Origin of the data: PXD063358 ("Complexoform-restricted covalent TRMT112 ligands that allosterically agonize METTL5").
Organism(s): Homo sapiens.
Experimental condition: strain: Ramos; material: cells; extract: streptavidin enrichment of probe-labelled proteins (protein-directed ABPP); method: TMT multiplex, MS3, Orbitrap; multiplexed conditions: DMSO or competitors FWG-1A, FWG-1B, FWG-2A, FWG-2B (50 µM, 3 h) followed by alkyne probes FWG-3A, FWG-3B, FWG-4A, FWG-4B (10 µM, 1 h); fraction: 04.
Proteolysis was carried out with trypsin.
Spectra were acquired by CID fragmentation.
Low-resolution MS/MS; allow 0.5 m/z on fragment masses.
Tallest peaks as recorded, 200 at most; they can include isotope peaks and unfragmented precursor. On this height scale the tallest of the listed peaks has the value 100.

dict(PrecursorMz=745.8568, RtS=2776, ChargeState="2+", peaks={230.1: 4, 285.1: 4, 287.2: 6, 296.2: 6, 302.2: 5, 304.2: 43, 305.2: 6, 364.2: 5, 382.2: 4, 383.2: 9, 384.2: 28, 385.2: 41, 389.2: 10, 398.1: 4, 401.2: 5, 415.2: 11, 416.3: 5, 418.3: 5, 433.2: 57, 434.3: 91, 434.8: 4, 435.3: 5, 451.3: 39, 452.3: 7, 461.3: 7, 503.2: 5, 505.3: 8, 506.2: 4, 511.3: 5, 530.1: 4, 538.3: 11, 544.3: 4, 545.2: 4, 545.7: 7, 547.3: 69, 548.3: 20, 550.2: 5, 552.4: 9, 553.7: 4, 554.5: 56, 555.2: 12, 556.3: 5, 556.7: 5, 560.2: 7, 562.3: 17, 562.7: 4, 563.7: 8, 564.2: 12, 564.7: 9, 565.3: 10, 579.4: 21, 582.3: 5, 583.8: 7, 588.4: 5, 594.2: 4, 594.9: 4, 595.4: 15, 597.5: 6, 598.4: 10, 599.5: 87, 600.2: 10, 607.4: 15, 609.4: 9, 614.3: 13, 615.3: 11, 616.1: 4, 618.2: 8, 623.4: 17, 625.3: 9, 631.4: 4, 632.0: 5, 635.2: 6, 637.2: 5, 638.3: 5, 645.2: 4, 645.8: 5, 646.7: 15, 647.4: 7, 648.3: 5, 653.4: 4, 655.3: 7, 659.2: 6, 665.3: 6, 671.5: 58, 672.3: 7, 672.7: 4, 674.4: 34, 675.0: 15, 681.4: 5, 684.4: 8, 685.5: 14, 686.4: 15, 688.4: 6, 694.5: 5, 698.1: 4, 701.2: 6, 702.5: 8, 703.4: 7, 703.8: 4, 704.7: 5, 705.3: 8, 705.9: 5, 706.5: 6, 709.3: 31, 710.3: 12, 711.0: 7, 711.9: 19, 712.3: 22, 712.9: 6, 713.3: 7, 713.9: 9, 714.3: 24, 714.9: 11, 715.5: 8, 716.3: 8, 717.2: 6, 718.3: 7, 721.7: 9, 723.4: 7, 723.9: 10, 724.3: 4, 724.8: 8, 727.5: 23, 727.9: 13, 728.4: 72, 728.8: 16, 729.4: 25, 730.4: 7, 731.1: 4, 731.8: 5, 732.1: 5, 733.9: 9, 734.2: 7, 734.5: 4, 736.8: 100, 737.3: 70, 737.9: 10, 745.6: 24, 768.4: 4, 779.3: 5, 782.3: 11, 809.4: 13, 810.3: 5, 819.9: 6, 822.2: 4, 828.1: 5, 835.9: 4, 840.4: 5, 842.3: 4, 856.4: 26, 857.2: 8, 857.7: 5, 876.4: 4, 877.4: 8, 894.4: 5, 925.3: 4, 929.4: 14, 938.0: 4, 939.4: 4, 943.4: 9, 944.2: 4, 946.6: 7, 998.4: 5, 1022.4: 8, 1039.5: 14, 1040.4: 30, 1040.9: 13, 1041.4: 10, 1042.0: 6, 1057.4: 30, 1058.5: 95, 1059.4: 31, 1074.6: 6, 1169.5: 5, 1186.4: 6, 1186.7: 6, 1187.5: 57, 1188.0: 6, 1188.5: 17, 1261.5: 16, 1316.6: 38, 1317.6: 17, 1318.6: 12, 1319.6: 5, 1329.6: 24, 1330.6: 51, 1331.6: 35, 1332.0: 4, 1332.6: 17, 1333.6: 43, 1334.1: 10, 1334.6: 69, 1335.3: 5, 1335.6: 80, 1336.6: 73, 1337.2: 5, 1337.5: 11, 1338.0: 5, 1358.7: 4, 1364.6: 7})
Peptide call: (+304.21)-EQFFSDEER (prob. 99%)
Modified residues: a TMTpro tag on the N-terminus | Formula: C59[13C]7H96N14[15N]2O23 | Calculated mass: 1489.7010 Da | Mass error: -1.3 ppm | Explained intensity: 25% | Backbone bonds with an ion: 8 of 8 | From protein: Mis18-binding protein 1 (MIS18BP1, Q6P0N0) | Location: 630-638 | Observed mass: 1489.699 Da | Residues the ladder does not order: none
Assigned peaks: 287.2 is y2-NH3, 304.2 is y2, 415.2 is y3-H2O, 433.2 is y3, 434.3 is b1, 544.3 is b2-H2O, 562.3 is b2, 618.2 is y5-NH3, 635.2 is y5, 681.4 is a3, 709.3 is b3, 710.3 is b3 isotope, 736.8 is p-H2O(2+), 782.3 is y6, 856.4 is b4, 929.4 is y7, 943.4 is b5, 1039.5 is y8-H2O, 1057.4 is y8, 1058.5 is b6, 1059.4 is b6 isotope, 1187.5 is b7, 1316.6 is b8, 1317.6 is b8 isotope